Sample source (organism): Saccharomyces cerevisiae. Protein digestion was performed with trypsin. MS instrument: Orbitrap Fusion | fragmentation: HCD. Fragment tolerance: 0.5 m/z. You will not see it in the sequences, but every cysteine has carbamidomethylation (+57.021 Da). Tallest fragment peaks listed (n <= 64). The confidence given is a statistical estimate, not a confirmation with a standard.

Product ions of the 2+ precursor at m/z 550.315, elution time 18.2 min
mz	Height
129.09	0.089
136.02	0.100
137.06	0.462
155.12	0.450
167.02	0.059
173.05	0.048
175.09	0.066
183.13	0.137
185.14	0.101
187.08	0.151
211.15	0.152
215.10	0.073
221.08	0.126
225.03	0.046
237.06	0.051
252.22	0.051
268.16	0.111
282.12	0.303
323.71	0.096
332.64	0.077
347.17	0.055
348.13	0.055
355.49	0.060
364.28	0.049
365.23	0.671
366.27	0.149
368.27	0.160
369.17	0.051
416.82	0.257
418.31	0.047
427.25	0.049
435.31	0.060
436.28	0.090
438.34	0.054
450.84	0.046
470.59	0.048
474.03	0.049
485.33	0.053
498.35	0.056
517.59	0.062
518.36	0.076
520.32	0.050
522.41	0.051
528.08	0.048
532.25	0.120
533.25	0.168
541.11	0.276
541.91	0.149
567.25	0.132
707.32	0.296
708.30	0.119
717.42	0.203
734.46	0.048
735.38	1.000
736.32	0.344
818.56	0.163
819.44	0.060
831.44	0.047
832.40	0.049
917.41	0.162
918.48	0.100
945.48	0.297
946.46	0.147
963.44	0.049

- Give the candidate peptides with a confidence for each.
  #1 R[Label:13C(6)15N(4)]DPTSPAPLK[Label:13C(6)15N(2)] 0.99

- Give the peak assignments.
  735.38 is b7; 365.23 is y3; 137.06 is y1-H2O; 155.12 is y1; 736.32 is b7 iso1; 282.12 is b2; 945.48 is b9; 707.32 is a7; 541.11 is precursor-H2O²⁺; 416.82 is b8²⁺; 717.42 is b7-H2O; 533.25 is y5; 818.56 is y8; 368.27 is b7²⁺; 366.27 is y3 iso1; 946.46 is b9 iso1; 567.25 is b5; 268.16 is y2; 436.28 is y4; 819.44 is y8 iso1; 347.17 is y3-H2O; 832.40 is b8; 418.31 is y4-H2O

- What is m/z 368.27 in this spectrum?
  m/z 368.27: b7²⁺, the first 7 residues (RDPTSPA), charge 2+.

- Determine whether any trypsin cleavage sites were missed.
  None present.

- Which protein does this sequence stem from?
  U3 small nucleolar RNA-associated protein 12 (DIP2, Q12220), residues 372 to 381.

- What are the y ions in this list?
  y1, y2, y3, y4, y5 and y8.